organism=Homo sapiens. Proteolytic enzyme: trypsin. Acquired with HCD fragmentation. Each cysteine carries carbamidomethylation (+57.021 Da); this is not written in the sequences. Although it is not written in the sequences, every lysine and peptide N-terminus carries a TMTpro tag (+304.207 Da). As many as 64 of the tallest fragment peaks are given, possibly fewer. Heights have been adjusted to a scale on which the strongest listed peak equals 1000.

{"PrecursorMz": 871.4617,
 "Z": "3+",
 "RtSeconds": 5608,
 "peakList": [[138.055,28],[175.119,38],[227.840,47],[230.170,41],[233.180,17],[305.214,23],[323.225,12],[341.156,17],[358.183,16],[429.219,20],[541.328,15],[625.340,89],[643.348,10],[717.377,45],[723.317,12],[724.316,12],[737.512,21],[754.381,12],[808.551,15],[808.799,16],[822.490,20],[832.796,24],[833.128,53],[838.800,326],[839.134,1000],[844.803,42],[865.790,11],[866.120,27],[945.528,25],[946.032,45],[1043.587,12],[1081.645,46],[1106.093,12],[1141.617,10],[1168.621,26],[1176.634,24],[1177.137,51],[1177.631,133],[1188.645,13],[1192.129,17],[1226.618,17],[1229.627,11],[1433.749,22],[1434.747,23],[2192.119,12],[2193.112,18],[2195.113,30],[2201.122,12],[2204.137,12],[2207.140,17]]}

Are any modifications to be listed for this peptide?
Reportable modification: yes; phosphorylation on S14.

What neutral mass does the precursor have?
2611.363 Da, from (m/z − 1.00728) × 3.

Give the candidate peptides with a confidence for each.
KAASDSCKEPVANS[+79.9663]R (0.99)

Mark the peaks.
838.800 (parent-H3PO4³⁺); 625.340 (y6-H3PO4); 1081.645 (b5); 717.377 (y10-H3PO4²⁺); 946.032 (b9²⁺ M+1); 175.119 (y1); 866.120 (parent-NH3³⁺ M+1); 945.528 (b9²⁺); 305.214 (whole tag); 1434.747 (y10-H3PO4 M+1); 1433.749 (y10-H3PO4); 737.512 (b1); 429.219 (y4-H3PO4); 358.183 (y3-H3PO4); 541.328 (b5²⁺); 808.551 (b2); 1043.587 (b11²⁺); 754.381 (y7-H3PO4); 723.317 (y6); 865.790 (parent-NH3³⁺)

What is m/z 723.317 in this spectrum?
You are looking at y6 at m/z 723.317, which corresponds to the last 6 residues (PVANSR), charge 1+.

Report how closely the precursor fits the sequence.
From the calculated m/z, 871.4610, an error of +0.8 ppm follows.